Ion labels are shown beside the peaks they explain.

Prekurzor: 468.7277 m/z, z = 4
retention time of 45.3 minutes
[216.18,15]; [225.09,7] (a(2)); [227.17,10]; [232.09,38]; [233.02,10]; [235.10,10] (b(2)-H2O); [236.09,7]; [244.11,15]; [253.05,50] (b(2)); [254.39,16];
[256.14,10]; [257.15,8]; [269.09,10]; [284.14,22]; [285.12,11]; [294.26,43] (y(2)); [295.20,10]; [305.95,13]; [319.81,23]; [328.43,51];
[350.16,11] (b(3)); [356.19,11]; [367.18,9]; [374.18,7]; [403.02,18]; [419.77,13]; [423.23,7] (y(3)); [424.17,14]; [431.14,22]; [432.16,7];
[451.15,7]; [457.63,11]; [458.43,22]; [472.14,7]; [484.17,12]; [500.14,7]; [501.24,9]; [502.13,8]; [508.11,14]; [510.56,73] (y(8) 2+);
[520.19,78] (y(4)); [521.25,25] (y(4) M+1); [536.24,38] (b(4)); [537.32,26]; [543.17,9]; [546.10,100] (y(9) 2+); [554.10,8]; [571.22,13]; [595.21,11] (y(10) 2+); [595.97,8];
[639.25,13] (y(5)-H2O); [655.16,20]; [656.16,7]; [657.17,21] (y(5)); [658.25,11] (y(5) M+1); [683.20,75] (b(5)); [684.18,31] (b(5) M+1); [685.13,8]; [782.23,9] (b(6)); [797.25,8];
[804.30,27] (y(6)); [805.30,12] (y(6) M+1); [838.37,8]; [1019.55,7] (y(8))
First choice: DHPWFVASQFHPEFK, probability 99%
Modifications: none | Formula: C91H118N22O22 | Share of listed intensity explained: 53% | Species: Bacillus subtilis | Observed mass: 1870.882 Da | Order taken from the database: D1-H2, S8-Q9, F14-K15

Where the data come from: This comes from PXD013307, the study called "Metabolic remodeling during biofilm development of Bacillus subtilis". Sample: Bacillus subtilis subsp. subtilis NCIB 3610 = ATCC 6051 = DSM 10. The protease used was trypsin. Acquired with HCD fragmentation. MS2 resolution: low (0.5 m/z tolerance).